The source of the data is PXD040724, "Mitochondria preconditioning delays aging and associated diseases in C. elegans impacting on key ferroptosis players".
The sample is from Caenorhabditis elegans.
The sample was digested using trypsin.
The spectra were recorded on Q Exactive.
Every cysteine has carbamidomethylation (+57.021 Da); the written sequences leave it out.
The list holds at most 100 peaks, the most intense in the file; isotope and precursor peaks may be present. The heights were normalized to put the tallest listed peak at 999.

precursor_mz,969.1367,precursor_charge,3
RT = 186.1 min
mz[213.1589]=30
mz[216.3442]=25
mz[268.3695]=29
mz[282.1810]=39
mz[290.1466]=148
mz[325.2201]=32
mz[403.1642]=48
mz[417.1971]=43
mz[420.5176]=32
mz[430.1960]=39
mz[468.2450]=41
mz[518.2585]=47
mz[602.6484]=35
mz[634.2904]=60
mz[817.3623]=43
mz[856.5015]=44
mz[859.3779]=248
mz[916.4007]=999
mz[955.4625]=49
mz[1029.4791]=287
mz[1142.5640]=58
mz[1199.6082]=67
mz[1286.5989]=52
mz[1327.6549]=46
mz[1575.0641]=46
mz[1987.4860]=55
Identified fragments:
290.15  y2
518.26  y4
859.38  y7
430.20  y7(2+)
916.40  y8
1029.48  y9
1142.56  y10
1199.61  y11
1286.60  y12
1327.65  b12
282.18  internal-PAL
403.16  internal-CEI
468.25  internal-PALAD
Putative IDs:
  MKPALADVVCEIYESGLLGPEDLDDR - 0.90
Molecular formula: C125H201N31O44S2 | Mass error: -0.1 ppm | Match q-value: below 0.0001 | Taxon: Caenorhabditis elegans | Observed mass: 2904.388 Da